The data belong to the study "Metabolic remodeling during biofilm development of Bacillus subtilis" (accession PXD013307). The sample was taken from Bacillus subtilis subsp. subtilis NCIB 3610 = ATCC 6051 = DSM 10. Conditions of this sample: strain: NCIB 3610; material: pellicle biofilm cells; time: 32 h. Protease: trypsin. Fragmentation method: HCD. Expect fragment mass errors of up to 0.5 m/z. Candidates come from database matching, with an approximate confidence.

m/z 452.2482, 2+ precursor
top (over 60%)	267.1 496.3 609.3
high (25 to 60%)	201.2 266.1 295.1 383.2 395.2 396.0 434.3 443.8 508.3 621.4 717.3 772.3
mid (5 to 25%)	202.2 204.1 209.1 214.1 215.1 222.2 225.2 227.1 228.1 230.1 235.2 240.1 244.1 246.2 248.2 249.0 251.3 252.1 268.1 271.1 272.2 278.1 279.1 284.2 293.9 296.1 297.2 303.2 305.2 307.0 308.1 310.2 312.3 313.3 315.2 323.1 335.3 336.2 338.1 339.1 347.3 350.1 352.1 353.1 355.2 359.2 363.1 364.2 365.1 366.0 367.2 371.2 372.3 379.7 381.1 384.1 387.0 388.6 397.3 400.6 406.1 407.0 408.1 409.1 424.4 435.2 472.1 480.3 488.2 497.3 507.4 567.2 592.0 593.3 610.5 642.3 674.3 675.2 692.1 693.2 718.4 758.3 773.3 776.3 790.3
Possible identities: {"MYIIAHR": "firm"}
Modified residues: none
Chemical formula: C41H66N12O9S
Theoretical neutral mass: 902.4796 Da
Matched intensity: 27%
Bonds covered: 3 of 6
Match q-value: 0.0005
Order not fixed by the main ion series: M1-Y2, A5-R7
Interpreted peaks: {"383.2": "y3", "496.3": "y4", "609.3": "y5", "305.2": "y5 2+", "295.1": "b2", "408.1": "b3", "267.1": "a2", "384.1": "y3 M+1", "409.1": "b3 M+1", "497.3": "y4 M+1", "610.5": "y5 M+1"}